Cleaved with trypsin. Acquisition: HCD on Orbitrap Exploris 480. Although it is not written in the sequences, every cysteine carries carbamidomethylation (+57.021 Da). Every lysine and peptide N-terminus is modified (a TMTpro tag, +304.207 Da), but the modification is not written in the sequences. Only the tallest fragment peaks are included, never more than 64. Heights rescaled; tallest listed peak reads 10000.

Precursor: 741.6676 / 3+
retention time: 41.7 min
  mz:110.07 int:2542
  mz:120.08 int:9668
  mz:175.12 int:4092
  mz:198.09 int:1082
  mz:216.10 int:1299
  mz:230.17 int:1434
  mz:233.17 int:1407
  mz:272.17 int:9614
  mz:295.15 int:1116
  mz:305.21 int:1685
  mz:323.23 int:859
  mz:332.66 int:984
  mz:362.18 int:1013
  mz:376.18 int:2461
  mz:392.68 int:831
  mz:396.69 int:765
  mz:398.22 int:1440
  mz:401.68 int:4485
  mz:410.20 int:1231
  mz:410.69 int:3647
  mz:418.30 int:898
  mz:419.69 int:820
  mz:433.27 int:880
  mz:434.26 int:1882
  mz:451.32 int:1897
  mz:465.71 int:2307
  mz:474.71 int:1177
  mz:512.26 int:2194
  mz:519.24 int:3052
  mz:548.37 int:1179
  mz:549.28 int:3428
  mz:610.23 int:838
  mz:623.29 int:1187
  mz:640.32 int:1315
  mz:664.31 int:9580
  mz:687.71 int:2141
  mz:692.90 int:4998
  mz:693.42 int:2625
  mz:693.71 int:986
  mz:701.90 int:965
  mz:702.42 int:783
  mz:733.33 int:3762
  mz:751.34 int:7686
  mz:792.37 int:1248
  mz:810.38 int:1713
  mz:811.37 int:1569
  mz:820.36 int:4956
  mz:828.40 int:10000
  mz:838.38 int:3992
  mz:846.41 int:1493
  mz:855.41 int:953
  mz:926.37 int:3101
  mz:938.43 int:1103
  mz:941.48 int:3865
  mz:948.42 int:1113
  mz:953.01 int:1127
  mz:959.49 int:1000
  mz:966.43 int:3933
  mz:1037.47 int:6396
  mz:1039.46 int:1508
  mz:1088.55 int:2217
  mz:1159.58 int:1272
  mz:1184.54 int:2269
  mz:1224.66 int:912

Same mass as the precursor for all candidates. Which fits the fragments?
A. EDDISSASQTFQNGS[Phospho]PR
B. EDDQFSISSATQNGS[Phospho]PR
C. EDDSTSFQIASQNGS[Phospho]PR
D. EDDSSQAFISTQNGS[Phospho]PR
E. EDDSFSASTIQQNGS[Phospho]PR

D, which is EDDSSQAFISTQNGS[Phospho]PR. b and y ions with a match: 6 for A, 7 for B, 7 for C, 13 for D and 7 for E.

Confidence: 99%
Assignments:
- 175.12: y1
- 272.17: y2
- 610.23: y5
- 926.37: y8
- 1039.46: y9
- 434.26: b1
- 549.28: b2
- 664.31: b3
- 751.34: b4
- 838.38: b5
- 966.43: b6
- 1037.47: b7
- 1184.54: b8
- 398.22: y4-H3PO4
- 512.26: y5-H3PO4
- 640.32: y6-H3PO4
- 828.40: y8-H3PO4
- 941.48: y9-H3PO4
- 1088.55: y10-H3PO4
- 1159.58: y11-H3PO4
- 733.33: b4-H2O
- 820.36: b5-H2O
- 948.42: b6-H2O
- 810.38: a5
- 938.43: a6
- 198.09: int. SQ-H2O
- 216.10: int. SQ
- 120.08: Imm-F
- 305.21: whole tag